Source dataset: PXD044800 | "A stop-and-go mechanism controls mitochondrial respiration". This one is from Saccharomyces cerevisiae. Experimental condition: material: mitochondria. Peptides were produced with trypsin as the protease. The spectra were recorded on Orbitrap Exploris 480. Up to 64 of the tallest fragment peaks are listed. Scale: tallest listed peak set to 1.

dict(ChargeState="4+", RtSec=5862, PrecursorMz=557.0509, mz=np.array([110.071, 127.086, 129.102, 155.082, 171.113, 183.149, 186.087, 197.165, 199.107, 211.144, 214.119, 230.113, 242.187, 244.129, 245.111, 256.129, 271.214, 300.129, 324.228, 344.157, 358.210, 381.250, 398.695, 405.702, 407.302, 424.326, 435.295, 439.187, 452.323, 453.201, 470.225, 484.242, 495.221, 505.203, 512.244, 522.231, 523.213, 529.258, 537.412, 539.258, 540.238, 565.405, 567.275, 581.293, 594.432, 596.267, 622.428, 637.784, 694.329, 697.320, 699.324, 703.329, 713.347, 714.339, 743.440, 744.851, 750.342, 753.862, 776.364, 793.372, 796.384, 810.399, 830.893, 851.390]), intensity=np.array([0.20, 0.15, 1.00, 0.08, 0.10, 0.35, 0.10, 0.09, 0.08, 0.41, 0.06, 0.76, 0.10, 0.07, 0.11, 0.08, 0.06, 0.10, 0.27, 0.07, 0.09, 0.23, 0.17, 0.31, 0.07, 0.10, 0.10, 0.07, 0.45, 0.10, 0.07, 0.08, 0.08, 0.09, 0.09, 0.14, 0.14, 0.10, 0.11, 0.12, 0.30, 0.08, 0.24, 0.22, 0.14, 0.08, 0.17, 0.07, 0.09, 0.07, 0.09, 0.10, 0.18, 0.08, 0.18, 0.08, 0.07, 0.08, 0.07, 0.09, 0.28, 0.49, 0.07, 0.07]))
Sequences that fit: no confident match